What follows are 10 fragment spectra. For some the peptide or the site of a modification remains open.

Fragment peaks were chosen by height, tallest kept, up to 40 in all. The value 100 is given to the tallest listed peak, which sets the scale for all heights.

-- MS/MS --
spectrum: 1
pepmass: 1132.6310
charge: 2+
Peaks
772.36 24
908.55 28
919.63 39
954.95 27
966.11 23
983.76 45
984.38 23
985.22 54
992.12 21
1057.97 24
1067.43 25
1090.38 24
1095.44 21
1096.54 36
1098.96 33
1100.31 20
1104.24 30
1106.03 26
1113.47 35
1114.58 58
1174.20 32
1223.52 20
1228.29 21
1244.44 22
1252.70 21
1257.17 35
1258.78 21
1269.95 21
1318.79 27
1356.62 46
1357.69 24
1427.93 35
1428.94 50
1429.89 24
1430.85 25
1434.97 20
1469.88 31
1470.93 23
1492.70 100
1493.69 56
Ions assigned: 1356.62 -> y14, 919.63 -> y19++, 1469.88 -> y15, 908.55 -> b9, 1318.79 -> b14-NH3, 1357.69 -> y14 M+1, 1470.93 -> y15 M+1, 984.38 -> y20++, 1434.97 -> b15
Putative IDs:
1) ALLEPASLIANNAGVEGAVVVEK, strong, 90%
Bonds covered: 5 of 22
Taxon: Ceratopteris richardii

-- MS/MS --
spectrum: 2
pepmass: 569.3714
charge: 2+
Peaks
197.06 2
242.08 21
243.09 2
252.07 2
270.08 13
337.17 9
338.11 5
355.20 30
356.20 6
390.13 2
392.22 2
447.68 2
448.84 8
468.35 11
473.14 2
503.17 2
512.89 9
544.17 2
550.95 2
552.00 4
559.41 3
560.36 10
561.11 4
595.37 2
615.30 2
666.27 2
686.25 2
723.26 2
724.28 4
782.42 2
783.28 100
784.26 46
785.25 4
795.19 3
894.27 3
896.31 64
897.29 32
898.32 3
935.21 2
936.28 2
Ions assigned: 783.28 -> y9, 896.31 -> y10, 784.26 -> y9 M+1, 897.29 -> y10 M+1, 355.20 -> b3, 242.08 -> b2, 560.36 -> precursor-H2O++, 337.17 -> b3-H2O, 512.89 -> y11++, 448.84 -> y10++, 356.20 -> b3 M+1, 686.25 -> y8, 473.14 -> y5
Putative IDs:
1) IKLPAAAIAAAK, very strong, 99%
Bonds covered: 5 of 11
Taxon: Ceratopteris richardii

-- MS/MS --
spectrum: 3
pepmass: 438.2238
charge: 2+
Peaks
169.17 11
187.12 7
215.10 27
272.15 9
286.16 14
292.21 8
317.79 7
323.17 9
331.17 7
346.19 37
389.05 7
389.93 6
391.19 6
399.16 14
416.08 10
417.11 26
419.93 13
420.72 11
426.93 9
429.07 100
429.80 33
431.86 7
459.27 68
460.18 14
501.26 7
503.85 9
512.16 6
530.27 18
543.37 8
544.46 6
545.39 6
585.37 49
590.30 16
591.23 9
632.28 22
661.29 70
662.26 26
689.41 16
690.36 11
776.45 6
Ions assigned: 429.07 -> precursor-H2O++, 661.29 -> y6, 459.27 -> y4, 346.19 -> y3, 215.10 -> b2, 662.26 -> y6 M+1, 417.11 -> b4, 530.27 -> b5, 590.30 -> y5, 286.16 -> b3, 399.16 -> b4-H2O, 460.18 -> y4 M+1, 331.17 -> y6++, 187.12 -> a2, 512.16 -> b5-H2O, 776.45 -> y7
Putative IDs:
1) VDAMINGR, very strong, 99%
Bonds covered: 5 of 7
Taxon: Ceratopteris richardii

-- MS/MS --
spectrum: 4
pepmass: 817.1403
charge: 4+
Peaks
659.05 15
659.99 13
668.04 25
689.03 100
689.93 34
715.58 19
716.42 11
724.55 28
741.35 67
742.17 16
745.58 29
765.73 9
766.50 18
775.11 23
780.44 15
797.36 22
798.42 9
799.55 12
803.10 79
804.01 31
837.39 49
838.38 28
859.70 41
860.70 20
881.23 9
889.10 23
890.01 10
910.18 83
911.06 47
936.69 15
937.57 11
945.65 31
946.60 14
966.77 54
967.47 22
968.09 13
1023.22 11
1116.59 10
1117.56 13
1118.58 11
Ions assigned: 689.03 -> y11++, 910.18 -> y15++, 803.10 -> y13++, 966.77 -> y16++, 859.70 -> y14++, 945.65 -> b18++, 745.58 -> y12++, 724.55 -> b14++, 668.04 -> b13++, 889.10 -> b17++, 775.11 -> b15++, 1023.22 -> y17++, 881.23 -> b9
Putative IDs:
1) GHEGANAEDGPWLITLDIPSYM[Oxidation]PVM[Oxidation]QHVR, strong, 90%
Bonds covered: 8 of 28
Taxon: Ceratopteris richardii

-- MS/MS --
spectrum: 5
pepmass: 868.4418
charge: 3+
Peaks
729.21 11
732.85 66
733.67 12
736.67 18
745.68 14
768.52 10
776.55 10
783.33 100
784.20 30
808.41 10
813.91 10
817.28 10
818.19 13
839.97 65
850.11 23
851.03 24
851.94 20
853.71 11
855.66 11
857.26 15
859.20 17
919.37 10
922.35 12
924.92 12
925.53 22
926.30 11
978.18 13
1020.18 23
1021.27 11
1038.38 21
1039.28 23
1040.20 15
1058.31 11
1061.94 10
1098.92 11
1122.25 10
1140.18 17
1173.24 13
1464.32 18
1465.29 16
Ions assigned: 783.33 -> y14++, 732.85 -> y13++, 839.97 -> y15++, 1038.38 -> b11, 924.92 -> y17++, 813.91 -> b16++
Putative IDs:
1) VSAPVSDVAVLTPENFDSIALDESK, weak, 60%
2) other, weak, 40%

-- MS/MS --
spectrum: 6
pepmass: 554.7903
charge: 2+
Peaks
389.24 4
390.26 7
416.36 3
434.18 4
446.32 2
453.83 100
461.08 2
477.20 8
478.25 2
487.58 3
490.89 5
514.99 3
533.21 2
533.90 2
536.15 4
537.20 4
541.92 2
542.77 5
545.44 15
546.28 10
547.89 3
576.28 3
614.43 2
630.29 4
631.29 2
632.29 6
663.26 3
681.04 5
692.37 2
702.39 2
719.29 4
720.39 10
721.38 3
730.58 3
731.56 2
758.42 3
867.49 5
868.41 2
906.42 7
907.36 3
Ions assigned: 545.44 -> precursor-H2O++, 720.39 -> y8, 477.20 -> y5, 390.26 -> y4, 632.29 -> b7, 867.49 -> y9, 719.29 -> b8, 389.24 -> b4, 721.38 -> y8 M+1, 663.26 -> y7, 576.28 -> y6, 758.42 -> b9-H2O, 614.43 -> b7-H2O, 533.21 -> b6, 478.25 -> y5 M+1, 446.32 -> b5, 868.41 -> y9 M+1
Putative IDs:
1) GALFGSVSGSAR, very strong, 99%
Bonds covered: 6 of 11
Taxon: Ceratopteris richardii

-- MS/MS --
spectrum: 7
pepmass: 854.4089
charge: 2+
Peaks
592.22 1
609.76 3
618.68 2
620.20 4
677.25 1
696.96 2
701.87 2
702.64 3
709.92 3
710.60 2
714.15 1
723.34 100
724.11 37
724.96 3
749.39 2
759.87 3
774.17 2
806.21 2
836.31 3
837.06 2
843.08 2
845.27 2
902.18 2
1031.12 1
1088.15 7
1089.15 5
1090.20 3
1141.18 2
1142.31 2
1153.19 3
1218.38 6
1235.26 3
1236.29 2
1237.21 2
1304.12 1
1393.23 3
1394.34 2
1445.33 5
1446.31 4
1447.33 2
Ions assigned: 723.34 -> y12++, 1088.15 -> y9, 1218.38 -> y10-NH3, 1089.15 -> y9 M+1, 1445.33 -> y12, 1446.31 -> y12 M+1, 620.20 -> b5, 1235.26 -> y10, 1393.23 -> b11, 806.21 -> b7, 1236.29 -> y10 M+1, 1394.34 -> b11 M+1
Putative IDs:
1) YVPLFGEYM[Oxidation]YNPAK, very strong, 99%
Bonds covered: 5 of 13

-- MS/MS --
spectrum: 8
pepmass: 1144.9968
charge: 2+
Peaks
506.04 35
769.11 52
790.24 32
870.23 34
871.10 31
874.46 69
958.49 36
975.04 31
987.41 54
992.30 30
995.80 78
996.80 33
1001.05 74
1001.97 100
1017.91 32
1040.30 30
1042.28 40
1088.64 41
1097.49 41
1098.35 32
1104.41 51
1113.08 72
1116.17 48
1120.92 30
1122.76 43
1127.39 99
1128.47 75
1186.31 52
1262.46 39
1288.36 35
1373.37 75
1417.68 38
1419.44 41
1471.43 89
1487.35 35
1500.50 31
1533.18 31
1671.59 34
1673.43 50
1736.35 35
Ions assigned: 769.11 -> y7, 1104.41 -> b9, 1088.64 -> y19++, 1419.44 -> b12, 1288.36 -> b11-H2O, 870.23 -> y8, 1671.59 -> y15, 790.24 -> b7, 1098.35 -> y10
Putative IDs:
1) IWGNM[Oxidation]GDQWSDLTGYSTGER, strong, 90%
Bonds covered: 7 of 19
Taxon: Ceratopteris richardii

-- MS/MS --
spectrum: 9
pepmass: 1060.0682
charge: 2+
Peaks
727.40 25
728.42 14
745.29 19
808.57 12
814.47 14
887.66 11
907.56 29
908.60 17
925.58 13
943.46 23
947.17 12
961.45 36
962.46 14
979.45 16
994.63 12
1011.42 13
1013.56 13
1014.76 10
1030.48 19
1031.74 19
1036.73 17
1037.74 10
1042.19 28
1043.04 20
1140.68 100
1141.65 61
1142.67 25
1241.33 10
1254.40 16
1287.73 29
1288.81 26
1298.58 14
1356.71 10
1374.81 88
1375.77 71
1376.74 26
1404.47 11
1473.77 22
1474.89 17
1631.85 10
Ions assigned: 1140.68 -> y11, 1374.81 -> y13, 1375.77 -> y13 M+1, 1141.65 -> y11 M+1, 961.45 -> b10-H2O, 1287.73 -> y12, 1288.81 -> y12 M+1, 727.40 -> b8-H2O, 1473.77 -> y14, 745.29 -> b8, 1474.89 -> y14 M+1, 979.45 -> b10, 728.42 -> b8-H2O M+1, 962.46 -> b10-H2O M+1, 814.47 -> b9-H2O, 1631.85 -> y16, 1356.71 -> y13-H2O
Putative IDs:
1) TDIASGTVSFSPGGELQLLVK, strong, 90%
Bonds covered: 5 of 20
Taxon: Ceratopteris richardii

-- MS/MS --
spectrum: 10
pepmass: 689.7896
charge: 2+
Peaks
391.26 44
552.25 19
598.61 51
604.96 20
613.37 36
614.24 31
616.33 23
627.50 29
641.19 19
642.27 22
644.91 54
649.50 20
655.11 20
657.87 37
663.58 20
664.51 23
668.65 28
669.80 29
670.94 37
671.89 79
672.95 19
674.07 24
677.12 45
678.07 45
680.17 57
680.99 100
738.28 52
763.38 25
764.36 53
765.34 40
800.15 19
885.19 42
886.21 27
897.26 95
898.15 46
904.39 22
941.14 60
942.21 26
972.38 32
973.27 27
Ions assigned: 680.99 -> precursor-H2O++, 738.28 -> y5, 885.19 -> y6, 972.38 -> y7, 886.21 -> y6 M+1, 616.33 -> y10++, 552.25 -> y4, 641.19 -> b6
Putative IDs:
1) FSATSFWDDM[Oxidation]R, very strong, 99%
Bonds covered: 5 of 10

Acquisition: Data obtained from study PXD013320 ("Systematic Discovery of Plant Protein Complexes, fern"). Sampled organism(s): Ceratopteris richardii. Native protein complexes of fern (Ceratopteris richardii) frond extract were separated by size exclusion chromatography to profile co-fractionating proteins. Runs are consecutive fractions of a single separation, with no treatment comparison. The digestion used trypsin. Measurements were performed with Orbitrap Fusion as the instrument. MS2 resolution: low (0.5 m/z tolerance).